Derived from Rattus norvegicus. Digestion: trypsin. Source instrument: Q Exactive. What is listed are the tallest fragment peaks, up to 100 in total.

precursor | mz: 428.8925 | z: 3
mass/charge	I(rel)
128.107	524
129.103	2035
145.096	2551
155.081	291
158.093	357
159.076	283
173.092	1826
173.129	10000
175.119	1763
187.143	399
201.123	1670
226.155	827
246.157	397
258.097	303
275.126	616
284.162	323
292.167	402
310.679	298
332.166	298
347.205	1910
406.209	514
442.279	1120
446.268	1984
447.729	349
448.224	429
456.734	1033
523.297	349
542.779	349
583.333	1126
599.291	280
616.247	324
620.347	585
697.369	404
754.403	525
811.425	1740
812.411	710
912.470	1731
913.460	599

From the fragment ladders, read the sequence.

At charge 3+, a precursor m/z of 428.8925 gives a neutral mass of 1283.656 Da.

From a start of water plus a proton (19.018), the y ions read from the C-terminal end:
y1 175.119: +156.101 = R
y2 246.157: +71.038 = A
y3 347.205: +101.048 = T
y4 446.268: +99.063 = V
y5 583.333: +137.065 = H
y6 697.369: +114.036 = N
y7 754.403: +57.034 = G
y8 811.425: +57.022 = G
y9 912.470: +101.045 = T
How far from the last y ion to MH+? 372.19 = residues not identified by this step

These steps get as far as (372.19 Da)TGGNHVTAR, leaving the gaps open.

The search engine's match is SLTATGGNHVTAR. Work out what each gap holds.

- SLTA: calculated 372.201, observed 372.19
The whole peptide comes to 1283.658 Da, against 1283.656 measured.

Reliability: confident, 99%
Labelled peaks:
mz,ion
145.096,internal-TA-CO
155.081,internal-TA-H2O
158.093,y1-NH3
159.076,internal-TG
173.092,internal-TA
173.129,a2
175.119,y1
201.123,b2
246.157,y2
284.162,b3-H2O
292.167,y5++
347.205,y3
406.209,y8++
446.268,y4
447.729,y9-H2O++
448.224,y9-NH3++
456.734,y9++
542.779,y11++
583.333,y5
697.369,y6
754.403,y7
811.425,y8
912.470,y9